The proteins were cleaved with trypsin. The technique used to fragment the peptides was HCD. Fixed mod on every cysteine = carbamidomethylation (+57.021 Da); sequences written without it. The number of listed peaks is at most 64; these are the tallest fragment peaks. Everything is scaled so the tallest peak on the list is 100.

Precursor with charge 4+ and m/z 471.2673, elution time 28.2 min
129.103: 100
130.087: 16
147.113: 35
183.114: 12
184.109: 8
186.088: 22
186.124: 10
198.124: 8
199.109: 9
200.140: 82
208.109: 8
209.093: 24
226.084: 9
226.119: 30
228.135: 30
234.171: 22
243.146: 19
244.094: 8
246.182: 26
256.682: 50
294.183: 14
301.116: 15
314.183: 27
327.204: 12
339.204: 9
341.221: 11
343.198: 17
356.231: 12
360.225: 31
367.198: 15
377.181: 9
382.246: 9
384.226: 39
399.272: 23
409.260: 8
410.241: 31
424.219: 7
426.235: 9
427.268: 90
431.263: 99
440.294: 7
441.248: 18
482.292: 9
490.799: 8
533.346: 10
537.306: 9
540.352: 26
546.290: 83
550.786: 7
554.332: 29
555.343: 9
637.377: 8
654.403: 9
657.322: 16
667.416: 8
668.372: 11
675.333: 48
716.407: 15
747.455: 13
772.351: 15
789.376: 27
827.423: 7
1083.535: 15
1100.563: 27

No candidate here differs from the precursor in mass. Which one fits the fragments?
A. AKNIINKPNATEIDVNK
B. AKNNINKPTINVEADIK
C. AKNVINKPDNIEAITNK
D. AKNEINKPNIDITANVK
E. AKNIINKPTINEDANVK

Choice E, AKNIINKPTINEDANVK.

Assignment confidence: 99%
Ions assigned:
| m/z | ion |
|---|---|
| 129.103 | y1-H2O |
| 130.087 | y1-NH3 |
| 147.113 | y1 |
| 183.114 | b2-NH3 |
| 186.088 | internal-AN |
| 199.109 | internal-PT |
| 200.140 | b2 |
| 226.084 | internal-NE-H2O |
| 228.135 | internal-NI |
| 243.146 | internal-KN |
| 244.094 | internal-NE |
| 246.182 | y2 |
| 301.116 | internal-DAN |
| 314.183 | b3 |
| 327.204 | internal-KPT |
| 341.221 | internal-NII |
| 343.198 | y3-NH3 |
| 356.231 | internal-KNI |
| 360.225 | y3 |
| 399.272 | a4 |
| 409.260 | b4-H2O |
| 410.241 | b4-NH3 |
| 426.235 | internal-PTIN |
| 427.268 | b4 |
| 431.263 | y4 |
| 441.248 | internal-NKPT |
| 490.799 | b9 2+ |
| 540.352 | b5 |
| 546.290 | y5 |
| 550.786 | y10 2+ |
| 657.322 | y6-H2O |
| 675.333 | y6 |
| 772.351 | y7-NH3 |
| 789.376 | y7 |
| 1083.535 | y10-NH3 |
| 1100.563 | y10 |